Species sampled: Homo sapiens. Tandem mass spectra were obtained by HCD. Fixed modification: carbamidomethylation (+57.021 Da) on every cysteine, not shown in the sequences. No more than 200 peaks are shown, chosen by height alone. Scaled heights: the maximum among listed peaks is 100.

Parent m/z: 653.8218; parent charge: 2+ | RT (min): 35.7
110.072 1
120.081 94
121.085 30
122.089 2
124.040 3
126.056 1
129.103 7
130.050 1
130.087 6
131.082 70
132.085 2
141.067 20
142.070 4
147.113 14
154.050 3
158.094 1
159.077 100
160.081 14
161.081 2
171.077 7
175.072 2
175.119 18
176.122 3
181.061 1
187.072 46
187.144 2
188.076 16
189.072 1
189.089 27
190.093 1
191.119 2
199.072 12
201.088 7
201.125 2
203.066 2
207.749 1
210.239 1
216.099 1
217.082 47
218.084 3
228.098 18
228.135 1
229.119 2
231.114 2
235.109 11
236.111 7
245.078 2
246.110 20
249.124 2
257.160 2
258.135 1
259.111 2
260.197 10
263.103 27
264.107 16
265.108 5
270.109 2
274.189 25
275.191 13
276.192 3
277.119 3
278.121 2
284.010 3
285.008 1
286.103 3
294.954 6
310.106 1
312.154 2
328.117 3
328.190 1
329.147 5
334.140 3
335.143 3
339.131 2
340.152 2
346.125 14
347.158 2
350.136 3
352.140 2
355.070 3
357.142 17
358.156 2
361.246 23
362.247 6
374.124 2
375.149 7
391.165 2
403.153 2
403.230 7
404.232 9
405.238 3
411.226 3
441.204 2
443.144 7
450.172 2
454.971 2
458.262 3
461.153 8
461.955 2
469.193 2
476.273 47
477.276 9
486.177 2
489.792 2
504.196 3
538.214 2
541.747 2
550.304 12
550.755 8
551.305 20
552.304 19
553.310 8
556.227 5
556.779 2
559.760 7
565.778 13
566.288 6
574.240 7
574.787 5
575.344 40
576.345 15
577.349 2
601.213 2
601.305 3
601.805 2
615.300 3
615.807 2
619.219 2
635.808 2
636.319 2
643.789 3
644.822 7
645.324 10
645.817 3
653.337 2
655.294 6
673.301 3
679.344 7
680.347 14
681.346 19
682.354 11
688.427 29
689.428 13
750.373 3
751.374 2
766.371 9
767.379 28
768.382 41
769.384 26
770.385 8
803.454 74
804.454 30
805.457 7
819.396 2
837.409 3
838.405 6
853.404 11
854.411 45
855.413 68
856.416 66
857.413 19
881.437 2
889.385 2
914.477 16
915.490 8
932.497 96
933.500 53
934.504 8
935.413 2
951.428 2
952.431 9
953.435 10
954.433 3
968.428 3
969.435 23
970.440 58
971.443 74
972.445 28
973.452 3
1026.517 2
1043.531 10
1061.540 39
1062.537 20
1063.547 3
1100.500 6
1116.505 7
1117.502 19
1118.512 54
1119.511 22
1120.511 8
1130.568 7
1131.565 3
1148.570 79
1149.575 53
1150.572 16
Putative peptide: SASEEDLVDTLK
Assignment confidence: 0.99
Calculated monoisotopic mass: 1305.6300 Da; Precursor error: -0.7 ppm; Explained intensity: 46%; Protein: Sorting nexin-7 (SNX7, Q9UNH6); Protein positions: 232-243
Assignments:
- 147.113: y1
- 260.197: y2
- 361.246: y3
- 476.273: y4
- 575.344: y5
- 688.427: y6
- 803.454: y7
- 932.497: y8
- 1061.540: y9
- 1148.570: y10
- 574.787: y10(2+)
- 159.077: b2
- 246.110: b3
- 375.149: b4
- 504.196: b5
- 619.219: b6
- 129.103: y1-H2O
- 130.087: y1-NH3
- 458.262: y4-H2O
- 1043.531: y9-H2O
- 1130.568: y10-H2O
- 601.305: y11-H2O(2+)
- 141.067: b2-H2O
- 228.098: b3-H2O
- 357.142: b4-H2O
- 601.213: b6-H2O
- 131.082: a2
- 347.158: a4
- 644.822: parent-H2O(2+)
- 189.089: int SE-CO
- 199.072: int SE-H2O
- 201.125: int DL-CO
- 217.082: int SE
- 229.119: int DL
- 245.078: int ED
- 328.117: int SEE-H2O
- 328.190: int DLV
- 346.125: int SEE
- 461.153: int SEED
- 132.085: a2 iso1
- 142.070: b2-H2O iso1
- 160.081: b2 iso1
- 190.093: int SE-CO iso1
- 218.084: int SE iso1
- 362.247: y3 iso1
- 477.276: y4 iso1
- 576.345: y5 iso1
- 577.349: y5 iso2
- 601.805: y11-H2O(2+) iso1
- 645.324: parent-H2O(2+) iso1
- 689.428: y6 iso1
- 804.454: y7 iso1
- 805.457: y7 iso2
- 933.500: y8 iso1
- 934.504: y8 iso2
- 1062.537: y9 iso1
- 1063.547: y9 iso2
- 1131.565: y10-H2O iso1
- 1149.575: y10 iso1
- 1150.572: y10 iso2